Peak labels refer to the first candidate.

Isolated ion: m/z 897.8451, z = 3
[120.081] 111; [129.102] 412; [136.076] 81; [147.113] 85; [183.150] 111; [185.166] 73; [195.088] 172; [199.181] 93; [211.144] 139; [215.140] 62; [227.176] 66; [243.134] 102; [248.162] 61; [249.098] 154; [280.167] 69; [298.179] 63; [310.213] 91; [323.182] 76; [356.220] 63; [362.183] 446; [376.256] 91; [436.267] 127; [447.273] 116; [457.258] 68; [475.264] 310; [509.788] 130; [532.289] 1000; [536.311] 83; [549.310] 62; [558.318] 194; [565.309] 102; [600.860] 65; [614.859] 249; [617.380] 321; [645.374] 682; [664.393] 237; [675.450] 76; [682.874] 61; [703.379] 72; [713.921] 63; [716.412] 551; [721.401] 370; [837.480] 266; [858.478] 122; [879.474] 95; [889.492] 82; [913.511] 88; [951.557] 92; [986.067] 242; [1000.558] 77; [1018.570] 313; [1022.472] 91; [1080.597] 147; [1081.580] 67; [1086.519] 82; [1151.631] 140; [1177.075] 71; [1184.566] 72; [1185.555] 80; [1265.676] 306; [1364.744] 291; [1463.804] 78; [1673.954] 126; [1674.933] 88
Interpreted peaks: 147.113 = y1 +K; 248.162 = y2 +T; 376.256 = y3 +K; 675.450 = y6 +SLV; 951.557 = y8 +FE; 1080.597 = y9 +E; 1151.631 = y10 +A; 1265.676 = y11 +N; 1364.744 = y12 +V; 682.874 = y12^2; 1463.804 = y13 +V; 1673.954 = y15 +PL; 837.480 = y15^2; 986.067 = y18^2 +PSL; 195.088 = b2 +GH; 323.182 = b3 +K; 436.267 = b4 +I; 565.309 = b5 +E; 721.401 = b7 +GV; 1018.570 = b10 +PSL; 509.788 = b10^2; 558.318 = b11^2 +P; 614.859 = b12^2 +L; 664.393 = b13^2 +V; 713.921 = b14^2 +V; 129.102 = y1-H2O; 532.289 = y9-NH3^2; 1000.558 = b10-H2O; 549.310 = b11-H2O^2; 183.150 = internal LP-CO; 211.144 = internal LP; 215.140 = internal IE-CO; 243.134 = internal IE; 280.167 = internal PSL-H2O; 298.179 = internal PSL; 310.213 = internal PLV; 120.081 = imm. F
Hits:
- GHKIEGVPSLPLVVNAEFESLVKTK [high]
Calculated mass: 2690.5007 Da
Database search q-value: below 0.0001
Neutral mass: 2690.513 Da
Residues whose order the peaks leave open: G1-H2, G6-V7, P8-L10, F18-E19, S20-V22

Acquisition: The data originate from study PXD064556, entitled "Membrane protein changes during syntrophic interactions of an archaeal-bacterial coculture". The study's record names Nitratidesulfovibrio vulgaris str. Hildenborough and Methanococcus maripaludis S2. Sample details: treatment: monoculture; material: whole cells; medium: CCMA medium, anaerobic, 37 °C; time: stationary phase. Peptides were produced with trypsin as the protease. The spectra come from Orbitrap Exploris 480, and fragmentation was by HCD.